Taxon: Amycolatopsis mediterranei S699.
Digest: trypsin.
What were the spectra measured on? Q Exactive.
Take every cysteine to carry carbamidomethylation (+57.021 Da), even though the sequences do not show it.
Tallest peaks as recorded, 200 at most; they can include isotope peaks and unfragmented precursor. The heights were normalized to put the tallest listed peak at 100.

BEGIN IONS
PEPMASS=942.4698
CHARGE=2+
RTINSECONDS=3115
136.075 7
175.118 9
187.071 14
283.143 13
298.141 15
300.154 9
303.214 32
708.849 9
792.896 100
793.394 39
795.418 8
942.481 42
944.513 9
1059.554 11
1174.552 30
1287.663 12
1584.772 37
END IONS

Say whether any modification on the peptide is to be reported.
Nope.

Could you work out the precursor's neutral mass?
It is 1882.925 Da, since (m/z − 1.00728) × 2 gives that value.

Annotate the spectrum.
  175.118 y1 +R
  303.214 y2 +K
  944.513 y8
  1059.554 y9 +D
  1174.552 y10 +D
  1287.663 y11 +I
  708.849 y12^2 +E
  1584.772 y14 +PA
  792.896 y14^2
  187.071 b2 +DA
  300.154 b3 +L
  298.141 internal PAE
  793.394 y14^2 M+1

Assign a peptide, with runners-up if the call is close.
DALPAEIDDAQDVLDKR [0.99]

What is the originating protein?
Cell division initiation protein (RAM_09100, A0A9R0NTF3), residues 43 to 59.

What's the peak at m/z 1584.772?
m/z 1584.772 is y14: the last 14 residues (PAEIDDAQDVLDKR), charge 1+.